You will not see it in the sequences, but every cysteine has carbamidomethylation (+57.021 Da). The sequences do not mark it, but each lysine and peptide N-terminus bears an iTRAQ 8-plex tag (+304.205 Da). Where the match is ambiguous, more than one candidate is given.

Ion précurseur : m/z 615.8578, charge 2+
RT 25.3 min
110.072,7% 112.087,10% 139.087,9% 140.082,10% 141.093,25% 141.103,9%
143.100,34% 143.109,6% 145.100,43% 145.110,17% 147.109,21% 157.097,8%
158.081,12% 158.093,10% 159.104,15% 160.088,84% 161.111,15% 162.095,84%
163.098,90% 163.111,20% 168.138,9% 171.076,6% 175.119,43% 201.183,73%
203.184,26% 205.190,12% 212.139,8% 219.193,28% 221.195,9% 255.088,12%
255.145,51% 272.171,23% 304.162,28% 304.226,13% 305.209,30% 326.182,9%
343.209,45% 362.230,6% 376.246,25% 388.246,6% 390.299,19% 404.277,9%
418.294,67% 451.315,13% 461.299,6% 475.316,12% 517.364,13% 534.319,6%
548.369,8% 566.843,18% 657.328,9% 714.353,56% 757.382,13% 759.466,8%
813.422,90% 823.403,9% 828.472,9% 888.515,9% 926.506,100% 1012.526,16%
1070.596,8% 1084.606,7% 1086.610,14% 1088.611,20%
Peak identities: {"y1": 175.119, "y2": 272.171, "y3": 343.209, "y6": 657.328, "y7": 714.353, "y8": 813.422, "b1": 418.294, "b2": 517.364, "b5": 759.466, "b6": 888.515, "y1-NH3": 158.093, "y2-NH3": 255.145, "y3-NH3": 326.182, "a1": 390.299, "imm R-NH3": 112.087}
Candidate sequences: {"IVGGQEAPR": "99%"}
Mods: only the fixed ones | Elemental formula: C46[13C]7H91N16[15N]O16 | Monoisotopic mass: 1229.7035 Da | Precursor mass error: -2.0 ppm | Share of listed intensity explained: 30% | Backbone bonds with an ion: 7 of 8 | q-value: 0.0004 | Precursor neutral mass: 1229.701 Da | Specificity: one end was not made by the enzyme

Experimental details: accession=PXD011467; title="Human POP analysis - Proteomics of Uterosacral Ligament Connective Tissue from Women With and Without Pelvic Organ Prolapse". The sample under study is from Homo sapiens. Conditions of this sample: material: uterosacral ligament connective tissue. The sample was digested using trypsin. Acquisition instrument: Q Exactive.